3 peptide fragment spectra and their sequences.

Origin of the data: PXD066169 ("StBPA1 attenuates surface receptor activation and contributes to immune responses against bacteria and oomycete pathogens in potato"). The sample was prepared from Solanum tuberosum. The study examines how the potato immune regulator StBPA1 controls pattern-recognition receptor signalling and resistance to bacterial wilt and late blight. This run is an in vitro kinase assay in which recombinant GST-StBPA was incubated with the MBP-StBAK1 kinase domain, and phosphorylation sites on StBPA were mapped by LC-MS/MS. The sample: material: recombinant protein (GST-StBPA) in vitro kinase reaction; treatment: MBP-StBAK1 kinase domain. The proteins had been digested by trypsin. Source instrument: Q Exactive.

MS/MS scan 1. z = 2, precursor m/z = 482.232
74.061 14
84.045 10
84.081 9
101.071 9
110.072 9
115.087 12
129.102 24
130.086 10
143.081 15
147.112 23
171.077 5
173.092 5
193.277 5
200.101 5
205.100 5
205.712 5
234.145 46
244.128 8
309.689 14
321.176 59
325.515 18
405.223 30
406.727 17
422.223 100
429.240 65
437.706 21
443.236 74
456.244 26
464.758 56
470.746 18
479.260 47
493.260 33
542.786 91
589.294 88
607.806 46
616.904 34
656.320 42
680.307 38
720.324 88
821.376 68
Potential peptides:
  AATMENAQK - 98%
Intensity explained: 31%
Protein: Maltose/maltodextrin-binding periplasmic protein (malE, P0AEX9)
Taxon: Escherichia coli
Assignments: y6 720.324 | y5 589.294 | y7 821.376 | y1-H2O 129.102 | y1 147.112 | y8-H2O(2+) 437.706 | b2 143.081 | immonium T 74.061 | a2 115.087 | immonium E-H2O 84.045 | y1-NH3 130.086 | immonium Q 101.071 | immonium K-NH3 84.081 | b3 244.128

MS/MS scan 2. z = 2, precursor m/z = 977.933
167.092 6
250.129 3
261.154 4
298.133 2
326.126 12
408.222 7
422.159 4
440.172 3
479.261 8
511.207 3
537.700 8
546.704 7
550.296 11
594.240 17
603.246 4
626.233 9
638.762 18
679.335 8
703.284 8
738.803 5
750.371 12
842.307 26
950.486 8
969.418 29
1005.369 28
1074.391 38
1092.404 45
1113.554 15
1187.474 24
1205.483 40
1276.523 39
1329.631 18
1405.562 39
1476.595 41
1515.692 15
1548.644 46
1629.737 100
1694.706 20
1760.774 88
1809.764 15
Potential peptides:
  H[Carbamidomethyl]MNADTDYSIAEAAFNK - 85%
Intensity explained: 92%
Protein: Maltose/maltodextrin-binding periplasmic protein (malE, P0AEX9)
Taxon: Escherichia coli
Assignments: y15 1629.737 | y16 1760.774 | b9 1092.404 | b13 1476.595 | b10 1205.483 | b12 1405.562 | b11 1276.523 | b9-H2O 1074.391 | prec-NH3(2+) 969.418 | b8 1005.369 | b7 842.307 | b10-H2O 1187.474 | b15 1694.706 | b11(2+) 638.762 | y12 1329.631 | b10-H2O(2+) 594.240 | y14 1515.692 | y10 1113.554 | b2 326.126 | y7 750.371 | y5 550.296 | b5 626.233 | y9 950.486 | b9-H2O(2+) 537.700 | b12(2+) 703.284 | y6 679.335 | y4 479.261 | y3 408.222 | b9(2+) 546.704 | a1 167.092 | b13(2+) 738.803 | b3-H2O 422.159 | y2 261.154 | b10(2+) 603.246 | b4 511.207 | b3 440.172 | a2 298.133

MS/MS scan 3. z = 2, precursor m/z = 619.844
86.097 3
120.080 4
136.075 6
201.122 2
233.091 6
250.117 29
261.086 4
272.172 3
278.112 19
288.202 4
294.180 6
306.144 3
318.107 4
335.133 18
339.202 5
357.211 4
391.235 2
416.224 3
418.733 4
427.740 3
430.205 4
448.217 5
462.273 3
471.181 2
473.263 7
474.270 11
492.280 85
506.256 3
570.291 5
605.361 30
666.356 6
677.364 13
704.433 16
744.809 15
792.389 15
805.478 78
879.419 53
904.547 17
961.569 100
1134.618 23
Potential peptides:
  NYGVTVLPTFK - 99%
Intensity explained: 70%
Protein: Maltose/maltodextrin-binding periplasmic protein (malE, P0AEX9)
Taxon: Escherichia coli
Assignments: y9 961.569 | y4 492.280 | y7 805.478 | y5 605.361 | a2 250.117 | b2 278.112 | b3 335.133 | y8 904.547 | y6 704.433 | y4-H2O 474.270 | immonium Y 136.075 | y2 294.180 | immonium F 120.080 | internal-GVTV 357.211 | b2-NH3 261.086 | b3-NH3 318.107 | immonium L/I 86.097 | internal-VT 201.122